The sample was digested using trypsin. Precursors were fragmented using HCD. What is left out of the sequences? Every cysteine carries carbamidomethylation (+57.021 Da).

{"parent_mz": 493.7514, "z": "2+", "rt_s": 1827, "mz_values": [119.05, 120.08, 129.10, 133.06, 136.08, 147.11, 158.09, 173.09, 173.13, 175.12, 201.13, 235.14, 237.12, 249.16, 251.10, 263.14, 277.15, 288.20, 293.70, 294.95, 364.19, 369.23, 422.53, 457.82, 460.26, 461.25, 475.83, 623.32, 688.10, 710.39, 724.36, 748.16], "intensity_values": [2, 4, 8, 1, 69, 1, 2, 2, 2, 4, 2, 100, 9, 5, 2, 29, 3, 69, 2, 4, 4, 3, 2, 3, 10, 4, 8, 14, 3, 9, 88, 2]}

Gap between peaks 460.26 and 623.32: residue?
The peaks are 163.06 apart, matching tyrosine (Y) with residue mass 163.06.

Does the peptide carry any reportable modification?
Yes, report deamidation on N6.

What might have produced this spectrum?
{"YVTYGN[Deamidated]IR": "almost certain, 99%"}

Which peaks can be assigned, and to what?
y1 175.12
y2 288.20
y4 460.26
y5 623.32
y6 724.36
b2 263.14
b3 364.19
y1-NH3 158.09
a2 235.14
internal VT-CO 173.13
internal VT 201.13
immonium Y 136.08